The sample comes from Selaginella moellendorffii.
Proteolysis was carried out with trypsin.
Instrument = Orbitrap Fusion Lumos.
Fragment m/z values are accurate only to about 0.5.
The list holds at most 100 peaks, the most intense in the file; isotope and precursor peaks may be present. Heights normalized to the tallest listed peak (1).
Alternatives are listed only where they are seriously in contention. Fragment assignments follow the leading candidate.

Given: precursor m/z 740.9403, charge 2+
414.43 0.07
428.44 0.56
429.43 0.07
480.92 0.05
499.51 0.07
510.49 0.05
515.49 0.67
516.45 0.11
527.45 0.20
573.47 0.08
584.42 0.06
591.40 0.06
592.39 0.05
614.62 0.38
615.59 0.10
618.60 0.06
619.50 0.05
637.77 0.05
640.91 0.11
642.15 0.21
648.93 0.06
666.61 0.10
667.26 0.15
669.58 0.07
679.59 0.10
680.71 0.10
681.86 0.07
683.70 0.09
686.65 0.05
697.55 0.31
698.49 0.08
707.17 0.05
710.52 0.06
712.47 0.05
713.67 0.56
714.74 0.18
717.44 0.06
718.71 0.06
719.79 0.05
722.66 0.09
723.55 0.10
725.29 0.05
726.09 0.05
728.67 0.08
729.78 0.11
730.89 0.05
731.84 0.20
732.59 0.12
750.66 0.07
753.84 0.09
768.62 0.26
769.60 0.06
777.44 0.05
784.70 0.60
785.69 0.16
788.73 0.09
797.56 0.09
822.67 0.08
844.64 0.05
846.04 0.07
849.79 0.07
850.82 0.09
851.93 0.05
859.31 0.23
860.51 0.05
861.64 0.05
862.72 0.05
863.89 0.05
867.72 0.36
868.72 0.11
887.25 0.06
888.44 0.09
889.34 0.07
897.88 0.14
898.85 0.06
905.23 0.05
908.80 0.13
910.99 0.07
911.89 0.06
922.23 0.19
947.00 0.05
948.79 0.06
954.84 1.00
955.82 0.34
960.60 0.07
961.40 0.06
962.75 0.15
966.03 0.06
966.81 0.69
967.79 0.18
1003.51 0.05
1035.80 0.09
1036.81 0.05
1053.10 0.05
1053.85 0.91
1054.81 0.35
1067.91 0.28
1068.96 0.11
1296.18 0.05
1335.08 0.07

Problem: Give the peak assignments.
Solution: 414.43 [b4+], 428.44 [y4+], 429.43 [y4+ isotope], 499.51 [a5+], 510.49 [b5-NH3+], 515.49 [y5+], 516.45 [y5+ isotope], 527.45 [b5+], 584.42 [b6+], 614.62 [y6+], 615.59 [y6+ isotope], 669.58 [a7+], 679.59 [b7-H2O+], 697.55 [b7+], 698.49 [b7+ isotope], 713.67 [y7+], 714.74 [y7+ isotope], 750.66 [b8-H2O+], 768.62 [b8+], 769.60 [b8+ isotope], 784.70 [y8+], 785.69 [y8+ isotope], 849.79 [b9-H2O+], 867.72 [b9+], 868.72 [b9+ isotope], 897.88 [y9+], 898.85 [y9+ isotope], 948.79 [b10-H2O+], 954.84 [y10+], 955.82 [y10+ isotope], 966.81 [b10+], 967.79 [b10+ isotope], 1035.80 [b11-H2O+], 1053.85 [b11+], 1054.81 [b11+ isotope], 1067.91 [y11+], 1068.96 [y11+ isotope], 1335.08 [b14+]

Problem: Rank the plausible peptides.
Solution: GQDLIGLAVVSPLAK
Match probability: 99%

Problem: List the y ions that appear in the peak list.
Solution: y4, y5, y6, y7, y8, y9, y10 and y11.